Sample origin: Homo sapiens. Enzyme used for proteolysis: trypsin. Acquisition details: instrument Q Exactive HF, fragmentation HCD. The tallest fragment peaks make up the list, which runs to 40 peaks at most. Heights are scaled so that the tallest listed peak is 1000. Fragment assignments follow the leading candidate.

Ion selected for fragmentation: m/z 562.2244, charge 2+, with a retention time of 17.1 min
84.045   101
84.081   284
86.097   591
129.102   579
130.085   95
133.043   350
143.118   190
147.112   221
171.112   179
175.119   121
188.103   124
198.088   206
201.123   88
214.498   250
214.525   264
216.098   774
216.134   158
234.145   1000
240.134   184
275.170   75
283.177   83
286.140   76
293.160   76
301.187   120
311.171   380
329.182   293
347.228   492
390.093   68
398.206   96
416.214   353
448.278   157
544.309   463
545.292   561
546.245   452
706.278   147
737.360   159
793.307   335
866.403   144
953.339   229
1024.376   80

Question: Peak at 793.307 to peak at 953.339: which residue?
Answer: The difference is 160.032, which corresponds to cysteine (C) with carbamidomethylation, residue mass 160.031.

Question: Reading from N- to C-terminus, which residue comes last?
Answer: Arginine, i.e. R.

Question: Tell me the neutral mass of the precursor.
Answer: Result 1122.434 Da; calc: (m/z − 1.00728) × 2.

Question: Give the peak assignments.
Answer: 175.119 [y1], 546.245 [y4], 706.278 [y5], 793.307 [y6], 953.339 [y7], 1024.376 [y8], 171.112 [b2], 143.118 [a2], 133.043 [imm C(cam)]

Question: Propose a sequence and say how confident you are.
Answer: VAC(cam)SC(cam)PNC(cam)R
Certainty: 99%
Other candidates: none in contention